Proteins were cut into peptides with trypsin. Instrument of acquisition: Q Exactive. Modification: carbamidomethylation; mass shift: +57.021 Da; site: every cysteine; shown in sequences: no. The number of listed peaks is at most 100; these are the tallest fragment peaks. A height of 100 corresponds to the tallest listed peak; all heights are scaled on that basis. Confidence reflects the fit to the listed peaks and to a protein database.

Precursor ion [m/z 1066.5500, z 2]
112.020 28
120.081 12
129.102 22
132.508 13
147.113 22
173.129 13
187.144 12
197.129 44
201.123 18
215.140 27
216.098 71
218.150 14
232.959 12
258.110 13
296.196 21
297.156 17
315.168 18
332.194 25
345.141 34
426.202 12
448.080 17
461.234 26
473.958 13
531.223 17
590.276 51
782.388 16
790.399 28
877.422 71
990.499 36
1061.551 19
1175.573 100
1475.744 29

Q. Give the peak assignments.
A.
147.113 y_1
218.150 y_2
332.194 y_3
461.234 y_4
590.276 y_5
790.399 y_7
877.422 y_8
990.499 y_9
1061.551 y_10
1175.573 y_11
215.140 b_2
129.102 y_1-H2O
201.123 y_2-NH3
315.168 y_3-NH3
197.129 b_2-H2O
296.196 b_3-H2O
187.144 a_2
216.098 internal SQ
258.110 internal QE
345.141 internal SQE
531.223 internal SQEW

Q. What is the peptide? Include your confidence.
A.
  LTVSQEWINALSSIEENAK | almost certain, 99%